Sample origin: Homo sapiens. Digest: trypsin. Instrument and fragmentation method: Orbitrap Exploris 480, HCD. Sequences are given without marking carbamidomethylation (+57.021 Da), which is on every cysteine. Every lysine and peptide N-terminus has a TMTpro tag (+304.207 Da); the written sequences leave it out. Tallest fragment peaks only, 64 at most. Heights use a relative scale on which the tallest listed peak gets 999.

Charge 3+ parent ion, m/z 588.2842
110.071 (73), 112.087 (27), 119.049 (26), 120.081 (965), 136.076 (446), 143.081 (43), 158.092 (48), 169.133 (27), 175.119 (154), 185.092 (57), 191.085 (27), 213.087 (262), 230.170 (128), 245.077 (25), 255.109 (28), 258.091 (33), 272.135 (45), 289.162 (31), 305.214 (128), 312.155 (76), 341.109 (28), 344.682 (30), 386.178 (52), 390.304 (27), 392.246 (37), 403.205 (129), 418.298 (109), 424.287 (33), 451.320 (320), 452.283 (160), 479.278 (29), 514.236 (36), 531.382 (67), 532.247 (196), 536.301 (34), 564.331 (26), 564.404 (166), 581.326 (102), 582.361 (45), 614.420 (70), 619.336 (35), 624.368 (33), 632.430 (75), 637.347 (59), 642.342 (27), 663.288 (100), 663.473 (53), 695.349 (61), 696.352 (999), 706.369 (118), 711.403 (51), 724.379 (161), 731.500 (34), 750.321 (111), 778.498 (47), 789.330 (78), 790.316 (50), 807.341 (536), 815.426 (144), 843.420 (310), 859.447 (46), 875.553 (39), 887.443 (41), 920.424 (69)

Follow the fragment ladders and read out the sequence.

The precursor m/z of 588.2842 at charge 3+ translates to a neutral mass of 1761.831 Da.

y ladder as read from the C-terminus, with water plus a proton (19.018) as the base:
y1 175.119: +156.101 = R
y2 289.162: +114.043 = N
y3 403.205: +114.043 = N
y4 532.247: +129.042 = E
y5 663.288: +131.041 = M
y6 750.321: +87.033 = S
y7 807.341: +57.020 = G
y8 920.424: +113.083 = L/I
MH+ exceeds the last y ion by 842.41, corresponding to residues left unassigned

With a proton (1.007) as the starting point, the b ladder from the N-terminus reads:
b1 452.283: +451.276 = F with the terminal +304.21
b2 581.326: +129.043 = E
b3 696.352: +115.026 = D
b4 843.420: +147.068 = F

The peptide FEDFLGSMENNR is the match, with a theoretical mass of 1761.832 Da. Note that the steps do not separate L from I.

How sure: 0.99
Assigned peaks: 175.119 (y1), 289.162 (y2), 403.205 (y3), 532.247 (y4), 663.288 (y5), 750.321 (y6), 807.341 (y7), 920.424 (y8), 452.283 (b1), 581.326 (b2), 696.352 (b3), 843.420 (b4), 158.092 (y1-NH3), 272.135 (y2-NH3), 386.178 (y3-NH3), 514.236 (y4-H2O), 789.330 (y7-H2O), 790.316 (y7-NH3), 424.287 (a1), 815.426 (a4), 245.077 (internal-ED), 112.087 (immonium R-NH3), 120.081 (immonium F), 305.214 (whole tag)
Probably co-isolated: SSGTSYPDVLK, 3+, precursor 588.00. Ions: 451.320 (y1), 479.278 (b2), 536.301 (b3), 564.404 (y2), 637.347 (b4), 663.473 (y3), 724.379 (b5), 778.498 (y4), 875.553 (y5), 887.443 (b6)